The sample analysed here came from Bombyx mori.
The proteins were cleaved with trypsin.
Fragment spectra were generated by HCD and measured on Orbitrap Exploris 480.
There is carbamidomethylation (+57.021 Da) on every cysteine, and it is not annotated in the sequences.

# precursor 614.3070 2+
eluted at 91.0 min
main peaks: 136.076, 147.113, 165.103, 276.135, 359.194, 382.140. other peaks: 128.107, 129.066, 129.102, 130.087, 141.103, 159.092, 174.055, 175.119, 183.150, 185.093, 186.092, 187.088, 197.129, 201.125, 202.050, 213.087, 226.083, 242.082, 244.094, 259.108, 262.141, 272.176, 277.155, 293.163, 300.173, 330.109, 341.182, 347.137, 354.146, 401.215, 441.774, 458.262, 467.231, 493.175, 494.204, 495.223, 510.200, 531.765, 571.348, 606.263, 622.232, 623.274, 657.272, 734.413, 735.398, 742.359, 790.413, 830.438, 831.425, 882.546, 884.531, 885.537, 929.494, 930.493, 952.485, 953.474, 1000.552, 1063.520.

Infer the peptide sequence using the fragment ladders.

With m/z 614.3070 and charge 2+, the precursor has a neutral mass of 1226.599 Da.

Starting from water plus a proton (19.018), the y series reads from the C-terminus:
y1 147.113: +128.095 = K
y2 262.141: +115.028 = D
y3 359.194: +97.053 = P
y4 458.262: +99.068 = V
y5 571.348: +113.086 = L/I
y6 734.413: +163.065 = Y
y(n) 952.485: +218.072 = a gap that fits A + M(+15.99), or M + S (order open)
Beyond the last y ion, up to the whole peptide (MH+): 275.12 = a gap that fits F + Q, or K + M(+15.99) (order open)

b ladder, starting at 1.007 for a proton, read from the N-terminus:
b2 276.135: +275.128 = a gap that fits F + Q, or K + M(+15.99) (order open)
b(n) 494.204: +218.069 = a gap that fits A + M(+15.99), or M + S (order open)
b(n) 657.272: +163.068 = Y

Combined: [275.128][218.069]YLVPDK. These steps give only the mass of each gap. Each L may be isoleucine.

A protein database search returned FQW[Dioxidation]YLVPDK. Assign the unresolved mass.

- FQ: calculated 275.127, observed 275.128
- W[Dioxidation]: calculated 218.069, observed 218.069
Peptide mass: 1226.597 Da (calculated).

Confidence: 90%
Peak assignments: 129.102 y_1-H2O | 130.087 y_1-NH3 | 136.076 imm Y | 147.113 y_1 | 159.092 imm W | 185.093 int. PD-CO | 197.129 int. VP | 213.087 int. PD | 259.108 b_2-NH3 | 262.141 y_2 | 276.135 b_2 | 277.155 int. YL | 341.182 y_3-H2O | 347.137 int. QW[Dioxidation] | 354.146 int. W[Dioxidation]Y-CO | 359.194 y_3 | 382.140 int. W[Dioxidation]Y | 458.262 y_4 | 494.204 b_3 | 495.223 int. W[Dioxidation]YL | 510.200 int. QW[Dioxidation]Y | 531.765 y_8-H2O(2+) | 571.348 y_5 | 657.272 b_4 | 734.413 y_6 | 952.485 y_7 | 1063.520 y_8-NH3